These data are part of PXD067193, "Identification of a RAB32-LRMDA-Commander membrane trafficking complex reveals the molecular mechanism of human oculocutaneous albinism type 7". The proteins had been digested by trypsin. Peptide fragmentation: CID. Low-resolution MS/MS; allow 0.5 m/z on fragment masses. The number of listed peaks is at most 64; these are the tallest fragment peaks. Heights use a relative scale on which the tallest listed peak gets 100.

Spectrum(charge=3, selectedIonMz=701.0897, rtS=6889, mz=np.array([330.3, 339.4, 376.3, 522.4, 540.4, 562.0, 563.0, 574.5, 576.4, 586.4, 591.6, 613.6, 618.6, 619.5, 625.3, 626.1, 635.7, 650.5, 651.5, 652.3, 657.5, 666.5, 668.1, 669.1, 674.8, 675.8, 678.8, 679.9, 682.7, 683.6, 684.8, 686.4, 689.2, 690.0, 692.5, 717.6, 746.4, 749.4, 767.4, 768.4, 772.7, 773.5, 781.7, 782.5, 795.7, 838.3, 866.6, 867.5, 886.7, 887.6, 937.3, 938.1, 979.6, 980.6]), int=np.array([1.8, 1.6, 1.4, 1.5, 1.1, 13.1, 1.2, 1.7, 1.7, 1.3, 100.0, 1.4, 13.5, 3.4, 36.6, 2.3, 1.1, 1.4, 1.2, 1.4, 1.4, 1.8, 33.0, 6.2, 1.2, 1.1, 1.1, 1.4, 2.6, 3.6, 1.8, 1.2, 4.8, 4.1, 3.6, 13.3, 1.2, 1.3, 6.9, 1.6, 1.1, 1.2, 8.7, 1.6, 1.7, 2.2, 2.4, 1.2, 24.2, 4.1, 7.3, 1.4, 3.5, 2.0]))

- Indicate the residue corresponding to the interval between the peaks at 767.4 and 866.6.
  The spacing comes out at 99.2. That corresponds to valine (V), residue mass 99.1.

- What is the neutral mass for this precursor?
  It comes to 2100.247 Da, via (m/z − 1.00728) × 3.

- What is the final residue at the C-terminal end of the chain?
  Residue: lysine (K).

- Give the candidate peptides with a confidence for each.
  {"DITPLQVVLPNTALHLK[+229.1629]": "99%"}

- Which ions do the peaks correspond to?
  562.0: y8(2+)
591.6: y14(3+)
618.6: y9(2+)
625.3: y15(3+)
668.1: y10(2+)
717.6: y11(2+)
767.4: b7
768.4: b7 isotope
781.7: y12(2+)
838.3: y13(2+)
866.6: b8
867.5: b8 isotope
886.7: y14(2+)
937.3: y15(2+)
979.6: b9
980.6: b9 isotope

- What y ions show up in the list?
  y8, y9, y10, y11, y12, y13, y14 and y15.

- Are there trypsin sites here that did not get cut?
  Missed cleavages: none.

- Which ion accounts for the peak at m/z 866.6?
  The peak at m/z 866.6 belongs to b8, i.e. the first 8 residues (DITPLQVV), charge 1+.